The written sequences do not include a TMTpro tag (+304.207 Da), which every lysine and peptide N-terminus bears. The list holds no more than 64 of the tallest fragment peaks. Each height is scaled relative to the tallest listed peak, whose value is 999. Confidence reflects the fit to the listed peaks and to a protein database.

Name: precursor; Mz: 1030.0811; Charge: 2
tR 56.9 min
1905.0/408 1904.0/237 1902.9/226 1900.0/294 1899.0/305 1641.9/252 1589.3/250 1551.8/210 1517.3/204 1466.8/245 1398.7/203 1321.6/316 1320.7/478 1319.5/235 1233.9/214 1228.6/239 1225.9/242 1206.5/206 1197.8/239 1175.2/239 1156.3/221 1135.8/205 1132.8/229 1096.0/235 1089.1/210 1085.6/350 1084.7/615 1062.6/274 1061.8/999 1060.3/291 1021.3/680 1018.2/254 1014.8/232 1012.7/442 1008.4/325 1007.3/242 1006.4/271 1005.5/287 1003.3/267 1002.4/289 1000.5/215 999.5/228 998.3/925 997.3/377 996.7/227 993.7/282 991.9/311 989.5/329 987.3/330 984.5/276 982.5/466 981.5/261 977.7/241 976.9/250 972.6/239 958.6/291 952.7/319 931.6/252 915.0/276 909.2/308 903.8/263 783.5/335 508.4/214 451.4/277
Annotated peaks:
y1+ +K: 451.4
y2+ +G: 508.4
y11+: 1641.9
b5+: 952.7
b10+: 1551.8
precursor-H2O++: 1021.3
Best match: LEEYLTQQEIGK [fair]
Neutral mass: 2058.148 Da

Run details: The sample was obtained from Homo sapiens. The sample was digested using trypsin. Which instrument and fragmentation? Orbitrap Fusion Lumos and CID. MS2 resolution: low (0.5 m/z tolerance).